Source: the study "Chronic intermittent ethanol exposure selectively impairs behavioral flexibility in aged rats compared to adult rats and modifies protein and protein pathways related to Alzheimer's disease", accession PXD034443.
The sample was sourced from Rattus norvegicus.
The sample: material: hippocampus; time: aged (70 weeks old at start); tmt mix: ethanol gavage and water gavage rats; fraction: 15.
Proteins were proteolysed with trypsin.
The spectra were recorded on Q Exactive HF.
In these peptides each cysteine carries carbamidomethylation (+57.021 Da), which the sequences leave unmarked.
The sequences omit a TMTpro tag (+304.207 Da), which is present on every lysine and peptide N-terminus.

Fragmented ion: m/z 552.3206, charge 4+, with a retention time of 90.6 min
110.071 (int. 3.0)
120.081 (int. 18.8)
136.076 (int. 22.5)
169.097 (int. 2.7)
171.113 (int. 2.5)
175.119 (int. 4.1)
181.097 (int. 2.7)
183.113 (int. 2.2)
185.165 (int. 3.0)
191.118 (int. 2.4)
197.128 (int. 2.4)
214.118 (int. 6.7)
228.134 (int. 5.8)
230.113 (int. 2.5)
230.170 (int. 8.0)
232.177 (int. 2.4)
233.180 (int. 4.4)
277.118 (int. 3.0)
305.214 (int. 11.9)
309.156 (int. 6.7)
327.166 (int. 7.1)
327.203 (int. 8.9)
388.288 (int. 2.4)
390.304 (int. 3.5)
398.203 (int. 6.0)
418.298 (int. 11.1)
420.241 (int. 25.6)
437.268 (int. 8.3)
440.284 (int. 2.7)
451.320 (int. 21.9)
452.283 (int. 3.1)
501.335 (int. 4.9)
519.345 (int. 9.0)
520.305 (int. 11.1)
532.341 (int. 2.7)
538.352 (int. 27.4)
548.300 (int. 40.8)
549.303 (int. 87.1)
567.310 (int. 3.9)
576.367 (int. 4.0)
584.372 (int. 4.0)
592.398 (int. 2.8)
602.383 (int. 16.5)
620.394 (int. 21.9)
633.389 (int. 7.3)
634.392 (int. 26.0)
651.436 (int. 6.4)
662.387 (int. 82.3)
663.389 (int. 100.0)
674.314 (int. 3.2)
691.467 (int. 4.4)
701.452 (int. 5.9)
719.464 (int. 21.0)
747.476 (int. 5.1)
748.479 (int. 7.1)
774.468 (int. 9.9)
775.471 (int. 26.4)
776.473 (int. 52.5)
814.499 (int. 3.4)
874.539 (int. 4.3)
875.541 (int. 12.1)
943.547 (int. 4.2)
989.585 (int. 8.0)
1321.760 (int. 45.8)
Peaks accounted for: y1 +K (451.320); y2 +S (538.352); y3 +L (651.436); y4 +Y (814.499); y5 +E (943.547); b1 +L (418.298); b2 +T (519.345); b3 +T (620.394); b4 +V (719.464); b2-H2O (501.335); b3-H2O (602.383); b4-H2O (701.452); a1 (390.304); a3 (592.398); a4 (691.467); internal PTQ-H2O (309.156); internal PTQ (327.166); internal PTQA (398.203); internal PTQAFE (674.314); immonium F (120.081); immonium Y (136.076); tag ion (305.214)
Potential peptides:
* LTTVPTQAFEYLSK, 99%
Chemical formula: C90[13C]14H166N18[15N]4O29; Theoretical neutral mass: 2205.2542 Da; Precursor mass error: -0.4 ppm; Organism: Rattus norvegicus; Neutral mass: 2205.253 Da; Residues whose order the peaks leave open: P5-F9